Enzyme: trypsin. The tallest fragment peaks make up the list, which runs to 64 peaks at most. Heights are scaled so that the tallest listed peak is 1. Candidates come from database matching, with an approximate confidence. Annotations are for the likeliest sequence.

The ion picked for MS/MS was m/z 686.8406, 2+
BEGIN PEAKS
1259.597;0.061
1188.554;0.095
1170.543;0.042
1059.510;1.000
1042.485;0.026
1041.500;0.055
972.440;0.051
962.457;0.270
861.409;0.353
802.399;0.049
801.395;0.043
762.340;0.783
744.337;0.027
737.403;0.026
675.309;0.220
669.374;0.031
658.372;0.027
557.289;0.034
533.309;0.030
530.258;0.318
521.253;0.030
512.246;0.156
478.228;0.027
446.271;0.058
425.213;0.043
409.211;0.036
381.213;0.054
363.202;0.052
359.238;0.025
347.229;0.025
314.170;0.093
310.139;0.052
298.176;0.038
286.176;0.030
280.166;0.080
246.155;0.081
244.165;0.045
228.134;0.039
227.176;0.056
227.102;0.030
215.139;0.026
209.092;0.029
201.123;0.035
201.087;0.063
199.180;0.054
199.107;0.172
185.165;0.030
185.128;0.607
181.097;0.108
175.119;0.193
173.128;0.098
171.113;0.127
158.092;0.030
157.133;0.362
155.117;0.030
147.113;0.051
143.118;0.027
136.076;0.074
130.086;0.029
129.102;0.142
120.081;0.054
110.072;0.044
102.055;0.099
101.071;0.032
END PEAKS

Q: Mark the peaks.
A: 175.119 [y1], 425.213 [y3], 512.246 [y4], 675.309 [y5], 762.340 [y6], 861.409 [y7], 962.457 [y8], 1059.510 [y9], 530.258 [y9++], 1188.554 [y10], 1259.597 [y11], 185.128 [b2], 314.170 [b3], 158.092 [y1-NH3], 744.337 [y6-H2O], 1041.500 [y9-H2O], 1042.485 [y9-NH3], 521.253 [y9-H2O++], 1170.543 [y10-H2O], 157.133 [a2], 286.176 [a3], 171.113 [int. PT-CO], 173.128 [int. TV-CO], 181.097 [int. PT-H2O], 199.107 [int. PT], 201.087 [int. AE], 201.123 [int. TV], 209.092 [int. EP-H2O], 227.102 [int. EP], 280.166 [int. PTV-H2O], 298.176 [int. PTV], 102.055 [imm(E)], 136.076 [imm(Y)]

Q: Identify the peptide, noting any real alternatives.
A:
* LAEPTVSYSSYR (confidence 99%)

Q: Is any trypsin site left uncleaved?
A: The peptide contains none.

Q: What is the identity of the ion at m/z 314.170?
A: m/z 314.170 is identified as b3, representing the first 3 residues (LAE), charge 1+.